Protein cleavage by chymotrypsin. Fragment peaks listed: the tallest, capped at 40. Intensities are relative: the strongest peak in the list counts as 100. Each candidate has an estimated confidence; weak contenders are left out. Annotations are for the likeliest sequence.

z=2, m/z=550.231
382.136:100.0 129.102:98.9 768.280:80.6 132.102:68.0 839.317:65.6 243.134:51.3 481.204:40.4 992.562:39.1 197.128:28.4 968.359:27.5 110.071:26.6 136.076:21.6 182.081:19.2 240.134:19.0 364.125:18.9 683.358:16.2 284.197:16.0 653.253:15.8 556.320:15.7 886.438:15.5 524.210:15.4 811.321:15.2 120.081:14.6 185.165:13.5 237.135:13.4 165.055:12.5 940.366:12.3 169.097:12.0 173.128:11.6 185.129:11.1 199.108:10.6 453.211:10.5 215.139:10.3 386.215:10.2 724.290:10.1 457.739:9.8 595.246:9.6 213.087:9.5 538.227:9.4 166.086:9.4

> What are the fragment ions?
[(132.10, "y1 +L"), (382.14, "b3 +DEH"), (481.20, "b4 +V"), (538.23, "b5 +G"), (653.25, "b6 +D"), (768.28, "b7 +D"), (839.32, "b8 +A"), (968.36, "b9 +E"), (243.13, "y2-H2O"), (364.13, "b3-H2O"), (453.21, "a4"), (811.32, "a8"), (940.37, "a9"), (237.14, "int(HV)"), (110.07, "Imm-H")]

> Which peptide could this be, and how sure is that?
DEHVGDDAEL
Estimated probability: 99%